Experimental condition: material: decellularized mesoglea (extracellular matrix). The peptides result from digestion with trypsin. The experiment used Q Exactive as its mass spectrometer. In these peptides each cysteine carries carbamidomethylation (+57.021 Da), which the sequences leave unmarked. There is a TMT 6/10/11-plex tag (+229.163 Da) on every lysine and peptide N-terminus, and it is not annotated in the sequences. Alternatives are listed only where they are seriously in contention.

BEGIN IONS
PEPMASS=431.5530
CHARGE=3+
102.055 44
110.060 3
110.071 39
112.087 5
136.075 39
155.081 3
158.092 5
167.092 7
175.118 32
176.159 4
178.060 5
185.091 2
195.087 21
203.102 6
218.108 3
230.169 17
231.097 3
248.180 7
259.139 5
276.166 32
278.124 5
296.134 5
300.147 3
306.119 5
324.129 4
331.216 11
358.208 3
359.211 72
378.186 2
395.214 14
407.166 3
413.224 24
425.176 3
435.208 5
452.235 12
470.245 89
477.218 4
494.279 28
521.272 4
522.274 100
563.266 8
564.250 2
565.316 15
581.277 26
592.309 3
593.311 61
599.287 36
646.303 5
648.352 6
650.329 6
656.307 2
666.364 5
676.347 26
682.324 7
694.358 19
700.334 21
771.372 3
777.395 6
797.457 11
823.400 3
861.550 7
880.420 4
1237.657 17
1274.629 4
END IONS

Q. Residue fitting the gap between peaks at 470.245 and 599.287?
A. Peak-to-peak difference 129.042; matches glutamate (E), residue mass 129.043.

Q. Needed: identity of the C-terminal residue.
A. Arginine (R).

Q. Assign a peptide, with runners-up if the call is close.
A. EYATEGHTR
ID confidence: 0.99

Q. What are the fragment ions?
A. b_2+ 522.27; y_4+ 470.25; b_1+ 359.21; b_3+ 593.31; imm. E 102.06; imm. Y 136.08; imm. H 110.07; y_5+ 599.29; y_1+ 175.12; y_2+ 276.17; a_2+ 494.28; y_5-H2O+ 581.28; b_4-H2O+ 676.35; y_3+ 413.22; y_6+ 700.33; internal GH 195.09; b_4+ 694.36; cleaved tag 230.17; a_3+ 565.32; y_3-H2O+ 395.21; y_4-H2O+ 452.24; a_1+ 331.22; y_6-H2O+ 682.32; internal GH-CO 167.09; internal TE-CO 203.10; internal GHT 296.13; a_4+ 666.36; internal GHT-H2O 278.12; imm. R-NH3 112.09; internal EGH-H2O 306.12; y_1-NH3+ 158.09; y_2-NH3+ 259.14; b_6+ 880.42; internal EGH 324.13; y_7+ 771.37; b_5+ 823.40; internal TE 231.10; internal TEGH 425.18; y_5++ 300.15

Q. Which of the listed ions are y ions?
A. y1, y2, y3, y4, y5, y6 and y7.

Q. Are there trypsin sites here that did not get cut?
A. Missed cleavages: none.

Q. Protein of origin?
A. Myosin motor domain-containing protein (NEMVEDRAFT_v1g4553, A7RUF9), residues 99 to 107.

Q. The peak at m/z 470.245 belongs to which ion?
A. The ion observed at m/z 470.245 is y_4+. It represents the last 4 residues (GHTR), charge 1+.